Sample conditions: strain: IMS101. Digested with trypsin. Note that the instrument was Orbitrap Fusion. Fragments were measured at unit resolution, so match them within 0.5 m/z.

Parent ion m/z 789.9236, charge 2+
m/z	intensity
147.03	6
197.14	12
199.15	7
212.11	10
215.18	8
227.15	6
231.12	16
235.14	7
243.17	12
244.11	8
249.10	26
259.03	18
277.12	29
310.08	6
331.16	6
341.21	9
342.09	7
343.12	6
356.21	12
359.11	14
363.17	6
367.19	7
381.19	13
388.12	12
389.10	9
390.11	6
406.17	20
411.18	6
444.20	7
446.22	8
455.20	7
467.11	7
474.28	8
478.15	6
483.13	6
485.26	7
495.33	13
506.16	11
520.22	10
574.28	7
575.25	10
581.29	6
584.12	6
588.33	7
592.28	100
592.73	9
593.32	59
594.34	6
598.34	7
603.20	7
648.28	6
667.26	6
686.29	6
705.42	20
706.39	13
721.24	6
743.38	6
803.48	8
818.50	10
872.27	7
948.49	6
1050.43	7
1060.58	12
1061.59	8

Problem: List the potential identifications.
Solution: EFELLEIIPNFSK, 0.99

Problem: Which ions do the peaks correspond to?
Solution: 592.28 y5, 277.12 b2, 249.10 a2, 406.17 b3, 705.42 y6, 259.03 b2-H2O, 381.19 y3, 495.33 y4, 1060.58 y9, 388.12 b3-H2O, 575.25 y5-NH3, 818.50 y7, 1061.59 y9 iso1, 474.28 y8++, 574.28 y5-H2O, 478.15 y4-NH3, 743.38 b6-H2O, 147.03 y1, 363.17 y3-H2O

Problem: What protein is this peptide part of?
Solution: Uncharacterized protein (Tery_1180, Q116N6), residues 295 to 307.

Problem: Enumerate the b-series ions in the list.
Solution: b2 and b3.